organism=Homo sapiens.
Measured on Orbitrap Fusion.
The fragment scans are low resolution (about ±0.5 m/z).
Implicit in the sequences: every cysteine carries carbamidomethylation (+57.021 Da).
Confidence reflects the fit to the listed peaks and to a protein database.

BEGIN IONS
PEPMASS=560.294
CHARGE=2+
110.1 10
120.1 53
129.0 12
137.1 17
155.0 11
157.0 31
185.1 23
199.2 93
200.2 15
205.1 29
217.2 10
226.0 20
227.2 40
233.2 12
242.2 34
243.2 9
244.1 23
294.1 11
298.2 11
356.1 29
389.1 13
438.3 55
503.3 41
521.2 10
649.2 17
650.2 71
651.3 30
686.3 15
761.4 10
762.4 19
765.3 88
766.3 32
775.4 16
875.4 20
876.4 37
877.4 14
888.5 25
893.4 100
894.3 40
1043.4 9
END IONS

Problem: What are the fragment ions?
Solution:
- y(1), 185.1
- y(2), 242.2
- y(3), 356.1
- y(4), 503.3
- y(5), 650.2
- y(6), 765.3
- y(7), 893.4
- b(2), 227.2
- y(7)-H2O, 875.4
- y(7)-NH3, 876.4
- a(2), 199.2
- Imm-F, 120.1
- y(5) isotope, 651.3
- y(6) isotope, 766.3
- y(7)-NH3 isotope, 877.4
- y(7) isotope, 894.3

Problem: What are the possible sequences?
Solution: LLQDFFNGR[Label:13C(6)15N(4)]
Confidence in the match: almost certain

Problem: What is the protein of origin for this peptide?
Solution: Heat shock 70 kDa protein 1A (HSPA1A, P0DMV8), residues 349 to 357; number of other genes with the same peptide: 1.

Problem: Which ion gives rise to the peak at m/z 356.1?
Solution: m/z: 356.1 | Ion: y(3) | Description: the last 3 residues (NGR), charge 1+

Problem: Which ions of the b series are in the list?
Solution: b2.

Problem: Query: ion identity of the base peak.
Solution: The peak at m/z 893.4 is the ion y(7), which here means the last 7 residues (QDFFNGR), charge 1+.